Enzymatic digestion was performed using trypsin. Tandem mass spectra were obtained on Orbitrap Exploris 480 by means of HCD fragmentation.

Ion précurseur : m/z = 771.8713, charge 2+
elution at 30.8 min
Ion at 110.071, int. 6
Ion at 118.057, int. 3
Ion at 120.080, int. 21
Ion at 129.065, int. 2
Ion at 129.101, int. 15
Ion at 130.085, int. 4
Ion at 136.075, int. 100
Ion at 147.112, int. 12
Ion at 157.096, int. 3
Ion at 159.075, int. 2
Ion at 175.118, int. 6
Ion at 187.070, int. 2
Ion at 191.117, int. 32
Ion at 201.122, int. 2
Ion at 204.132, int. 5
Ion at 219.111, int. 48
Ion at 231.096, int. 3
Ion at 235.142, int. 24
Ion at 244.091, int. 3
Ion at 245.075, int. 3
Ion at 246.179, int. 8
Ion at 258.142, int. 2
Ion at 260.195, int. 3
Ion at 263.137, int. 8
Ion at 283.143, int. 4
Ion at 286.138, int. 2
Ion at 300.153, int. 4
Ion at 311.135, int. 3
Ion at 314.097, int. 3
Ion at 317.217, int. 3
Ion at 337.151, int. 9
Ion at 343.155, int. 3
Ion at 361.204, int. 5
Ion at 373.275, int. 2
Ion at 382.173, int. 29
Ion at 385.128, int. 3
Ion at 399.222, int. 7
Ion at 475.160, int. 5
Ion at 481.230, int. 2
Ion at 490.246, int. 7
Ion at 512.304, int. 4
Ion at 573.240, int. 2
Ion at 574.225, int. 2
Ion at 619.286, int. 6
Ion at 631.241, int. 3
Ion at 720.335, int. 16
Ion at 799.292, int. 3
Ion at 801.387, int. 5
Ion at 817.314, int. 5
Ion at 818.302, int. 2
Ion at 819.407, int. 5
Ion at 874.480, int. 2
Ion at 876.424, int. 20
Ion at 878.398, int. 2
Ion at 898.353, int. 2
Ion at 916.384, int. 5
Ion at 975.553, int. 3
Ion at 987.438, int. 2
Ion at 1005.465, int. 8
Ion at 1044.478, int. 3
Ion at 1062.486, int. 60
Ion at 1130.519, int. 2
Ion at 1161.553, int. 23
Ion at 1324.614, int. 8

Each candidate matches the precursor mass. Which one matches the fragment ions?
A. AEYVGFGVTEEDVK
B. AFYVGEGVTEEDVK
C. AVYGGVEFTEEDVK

Option B, AFYVGEGVTEEDVK.

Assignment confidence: very strong
Matched peaks: y1 at 147.112 | y2 at 246.179 | y3 at 361.204 | y4 at 490.246 | y5 at 619.286 | y6 at 720.335 | y7 at 819.407 | y8 at 876.424 | y9 at 1005.465 | y10 at 1062.486 | y11 at 1161.553 | y12 at 1324.614 | b2 at 219.111 | b3 at 382.173 | y1-H2O at 129.101 | y1-NH3 at 130.085 | y7-H2O at 801.387 | y10-H2O at 1044.478 | a2 at 191.117 | int. VG at 157.096 | int. GE-CO at 159.075 | int. GE at 187.070 | int. VT at 201.122 | int. TE at 231.096 | int. YV-CO at 235.142 | int. GEG at 244.091 | int. ED at 245.075 | int. GVT at 258.142 | int. YV at 263.137 | int. FY-CO at 283.143 | int. VGE at 286.138 | int. FY at 311.135 | int. TEED at 475.160 | imm F at 120.080 | imm Y at 136.075